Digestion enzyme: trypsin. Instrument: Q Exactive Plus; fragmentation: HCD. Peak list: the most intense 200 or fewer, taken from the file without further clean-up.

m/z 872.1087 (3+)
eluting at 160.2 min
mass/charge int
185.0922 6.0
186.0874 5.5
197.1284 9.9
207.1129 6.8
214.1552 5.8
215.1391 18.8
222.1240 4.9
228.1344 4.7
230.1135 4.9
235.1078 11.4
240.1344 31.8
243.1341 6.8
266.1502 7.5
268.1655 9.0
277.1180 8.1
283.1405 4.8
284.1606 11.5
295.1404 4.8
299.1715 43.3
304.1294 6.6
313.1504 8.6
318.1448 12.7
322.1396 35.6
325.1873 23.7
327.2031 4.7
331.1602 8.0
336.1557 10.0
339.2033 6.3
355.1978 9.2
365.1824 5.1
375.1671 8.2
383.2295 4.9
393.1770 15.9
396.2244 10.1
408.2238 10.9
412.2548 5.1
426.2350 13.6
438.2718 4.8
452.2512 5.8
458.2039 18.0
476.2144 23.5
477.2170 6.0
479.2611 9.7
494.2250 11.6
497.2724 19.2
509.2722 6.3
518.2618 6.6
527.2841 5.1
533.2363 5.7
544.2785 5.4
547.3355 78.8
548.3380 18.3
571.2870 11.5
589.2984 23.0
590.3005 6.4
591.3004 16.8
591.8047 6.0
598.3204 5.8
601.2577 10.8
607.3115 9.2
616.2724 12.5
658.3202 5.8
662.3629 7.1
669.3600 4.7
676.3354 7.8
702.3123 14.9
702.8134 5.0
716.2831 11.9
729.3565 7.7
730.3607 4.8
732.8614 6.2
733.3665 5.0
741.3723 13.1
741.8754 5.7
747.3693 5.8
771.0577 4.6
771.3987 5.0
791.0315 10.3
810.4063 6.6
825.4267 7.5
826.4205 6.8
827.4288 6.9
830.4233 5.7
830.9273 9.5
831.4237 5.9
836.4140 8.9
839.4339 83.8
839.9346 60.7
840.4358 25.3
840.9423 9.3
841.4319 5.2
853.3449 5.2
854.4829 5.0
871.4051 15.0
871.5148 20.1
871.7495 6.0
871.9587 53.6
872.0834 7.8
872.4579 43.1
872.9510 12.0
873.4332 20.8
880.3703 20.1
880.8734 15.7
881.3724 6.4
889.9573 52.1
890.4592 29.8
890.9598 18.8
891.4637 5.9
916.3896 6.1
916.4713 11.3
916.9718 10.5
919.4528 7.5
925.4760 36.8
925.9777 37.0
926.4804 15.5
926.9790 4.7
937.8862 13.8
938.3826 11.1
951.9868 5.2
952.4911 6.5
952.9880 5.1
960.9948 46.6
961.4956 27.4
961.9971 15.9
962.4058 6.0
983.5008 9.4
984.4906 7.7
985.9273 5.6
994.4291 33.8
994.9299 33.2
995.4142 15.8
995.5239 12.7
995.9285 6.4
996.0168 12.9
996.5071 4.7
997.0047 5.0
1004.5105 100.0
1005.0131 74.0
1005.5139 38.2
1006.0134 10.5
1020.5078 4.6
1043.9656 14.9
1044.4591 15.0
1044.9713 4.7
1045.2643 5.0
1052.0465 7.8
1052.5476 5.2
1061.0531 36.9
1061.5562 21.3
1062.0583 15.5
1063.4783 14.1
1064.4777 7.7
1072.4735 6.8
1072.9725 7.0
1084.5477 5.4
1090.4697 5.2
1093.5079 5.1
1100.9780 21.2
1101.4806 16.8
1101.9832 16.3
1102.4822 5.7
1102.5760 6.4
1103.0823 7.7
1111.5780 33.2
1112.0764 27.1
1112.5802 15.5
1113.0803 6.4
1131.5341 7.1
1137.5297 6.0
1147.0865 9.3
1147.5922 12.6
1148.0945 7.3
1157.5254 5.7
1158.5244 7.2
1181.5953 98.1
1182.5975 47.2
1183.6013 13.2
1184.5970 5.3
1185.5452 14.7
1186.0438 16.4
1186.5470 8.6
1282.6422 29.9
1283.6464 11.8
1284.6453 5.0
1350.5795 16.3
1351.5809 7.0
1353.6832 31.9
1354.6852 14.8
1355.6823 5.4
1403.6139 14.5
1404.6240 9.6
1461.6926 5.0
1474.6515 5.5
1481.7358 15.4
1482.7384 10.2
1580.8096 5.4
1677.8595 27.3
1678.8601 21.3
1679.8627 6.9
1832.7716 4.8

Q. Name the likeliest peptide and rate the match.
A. SAYATLSAATPVQATPTSAYDPFKR, 0.99

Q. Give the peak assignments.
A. 547.3355 y(4), 662.3629 y(5), 825.4267 y(6), 983.5008 y(8), 1084.5477 y(9), 1181.5953 y(10), 591.3004 y(10)(2+), 1282.6422 y(11), 1353.6832 y(12), 1481.7358 y(13), 741.3723 y(13)(2+), 1580.8096 y(14), 1677.8595 y(15), 839.4339 y(15)(2+), 889.9573 y(16)(2+), 925.4760 y(17)(2+), 960.9948 y(18)(2+), 1004.5105 y(19)(2+), 1061.0531 y(20)(2+), 1111.5780 y(21)(2+), 1147.0865 y(22)(2+), 322.1396 b(3), 393.1770 b(4), 494.2250 b(5), 607.3115 b(6), 836.4140 b(9), 732.8614 y(13)-NH3(2+), 830.4233 y(15)-H2O(2+), 830.9273 y(15)-NH3(2+), 916.4713 y(17)-H2O(2+), 951.9868 y(18)-H2O(2+), 1052.0465 y(20)-H2O(2+), 1102.5760 y(21)-H2O(2+), 304.1294 b(3)-H2O, 375.1671 b(4)-H2O, 476.2144 b(5)-H2O, 589.2984 b(6)-H2O, 676.3354 b(7)-H2O, 747.3693 b(8)-H2O, 919.4528 b(10)-H2O, 365.1824 a(4), 197.1284 internal-PV, 207.1129 internal-AY-CO, 215.1391 internal-TL, 228.1344 internal-VQ, 230.1135 internal-SAA, 235.1078 internal-AY, 299.1715 internal-VQA, 318.1448 internal-YAT-H2O, 325.1873 internal-PVQ, 331.1602 internal-SAAT, 336.1557 internal-YAT, 396.2244 internal-PVQA, 426.2350 internal-TPVQ, 497.2724 internal-PVQAT, 477.2170 b(5)-H2O isotope, 548.3380 y(4) isotope, 590.3005 b(6)-H2O isotope, 591.8047 y(10)(2+) isotope, 733.3665 y(13)-NH3(2+) isotope, 741.8754 y(13)(2+) isotope, 831.4237 y(15)-NH3(2+) isotope, 839.9346 y(15)(2+) isotope, 840.4358 y(15)(2+) 2nd isotope, 840.9423 y(15)(2+) 3rd isotope, 890.4592 y(16)(2+) isotope, 890.9598 y(16)(2+) 2nd isotope, 891.4637 y(16)(2+) 3rd isotope, 916.9718 y(17)-H2O(2+) isotope, 925.9777 y(17)(2+) isotope, 926.4804 y(17)(2+) 2nd isotope, 926.9790 y(17)(2+) 3rd isotope, 952.4911 y(18)-H2O(2+) isotope, 952.9880 y(18)-H2O(2+) 2nd isotope, 961.4956 y(18)(2+) isotope, 961.9971 y(18)(2+) 2nd isotope, 1005.0131 y(19)(2+) isotope, 1005.5139 y(19)(2+) 2nd isotope, 1006.0134 y(19)(2+) 3rd isotope, 1052.5476 y(20)-H2O(2+) isotope, 1061.5562 y(20)(2+) isotope, 1062.0583 y(20)(2+) 2nd isotope, 1103.0823 y(21)-H2O(2+) isotope, 1112.0764 y(21)(2+) isotope, 1112.5802 y(21)(2+) 2nd isotope, 1113.0803 y(21)(2+) 3rd isotope, 1147.5922 y(22)(2+) isotope, 1148.0945 y(22)(2+) 2nd isotope, 1182.5975 y(10) isotope, 1183.6013 y(10) 2nd isotope, 1184.5970 y(10) 3rd isotope, 1283.6464 y(11) isotope, 1284.6453 y(11) 2nd isotope, 1354.6852 y(12) isotope, 1355.6823 y(12) 2nd isotope, 1482.7384 y(13) isotope, 1678.8601 y(15) isotope, 1679.8627 y(15) 2nd isotope

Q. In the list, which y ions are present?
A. y4, y5, y6, y8, y9, y10, y11, y12, y13, y14, y15, y16, y17, y18, y19, y20, y21 and y22.

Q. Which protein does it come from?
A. FHIP family protein CG3558 (CG3558, Q9VQK0), residues 820 to 844 (other genes whose proteins hold it: 1).

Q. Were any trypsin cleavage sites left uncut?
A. 1 found, after K24.